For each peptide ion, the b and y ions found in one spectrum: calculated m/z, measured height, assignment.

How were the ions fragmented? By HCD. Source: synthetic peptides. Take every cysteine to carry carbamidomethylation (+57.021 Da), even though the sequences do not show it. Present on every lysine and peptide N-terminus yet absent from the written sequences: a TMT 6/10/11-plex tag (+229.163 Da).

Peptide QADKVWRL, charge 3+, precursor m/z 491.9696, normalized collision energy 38
-----
(132.102,7) y1+
(288.203,4) y2+
(358.229,19) b1+
(429.266,8) b2+
(451.279,72) b4++
(465.808,51) y5++
(474.282,7) y3+
(500.813,100) b5++
(523.321,4) y6++
(544.293,56) b3+
(558.840,20) y7++
(573.351,7) y4+
(593.853,38) b6++
(1116.673,2) y7+
-----

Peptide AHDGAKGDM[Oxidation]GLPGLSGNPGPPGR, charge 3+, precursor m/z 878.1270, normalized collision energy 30
-----
(175.119,5) y1+
(301.207,14) b1+
(329.193,2) y3+
(426.246,8) y4+
(438.266,8) b2+
(483.267,2) y5+
(519.808,12) b6++
(548.319,4) b7++
(553.293,75) b3+
(580.320,22) y6+
(605.833,89) b8++
(679.350,5) b9++
(681.352,3) b5+
(694.363,4) y7+
(707.861,10) b10++
(751.385,9) y8+
(764.403,89) b11++
(838.417,14) y9+
(841.440,4) b13++
(897.982,7) b14++
(941.498,4) b15++
(976.515,5) y18++
(1008.522,39) y11+
(1027.031,23) b17++
(1040.544,53) y20++
(1098.057,9) y21++
(1104.068,8) b19++
(1105.575,100) y12+
(1166.587,13) y22++
(1210.658,4) b8+
(1229.631,6) b22++
(1275.680,8) y14+
(1422.716,17) y15+
(1527.799,3) b11+
(1594.764,2) y17+
-----

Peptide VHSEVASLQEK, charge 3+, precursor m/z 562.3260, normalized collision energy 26
-----
(277.168,3) b3++
(317.192,13) y3++
(329.239,1) b1+
(341.690,41) b4++
(373.734,8) y4++
(376.276,49) y1+
(391.224,63) b5++
(417.250,3) y5++
(426.742,64) b6++
(452.769,4) y6++
(466.298,6) b2+
(470.258,56) b7++
(502.303,1) y7++
(505.318,86) y2+
(526.801,9) b8++
(553.330,5) b3+
(590.830,22) b9++
(633.377,100) y3+
(655.351,12) b10++
(682.372,17) b4+
(746.461,21) y4+
(781.441,24) b5+
(833.493,28) y5+
(852.478,19) b6+
(904.530,13) y6+
(939.510,14) b7+
(1003.599,3) y7+
(1052.594,6) b8+
-----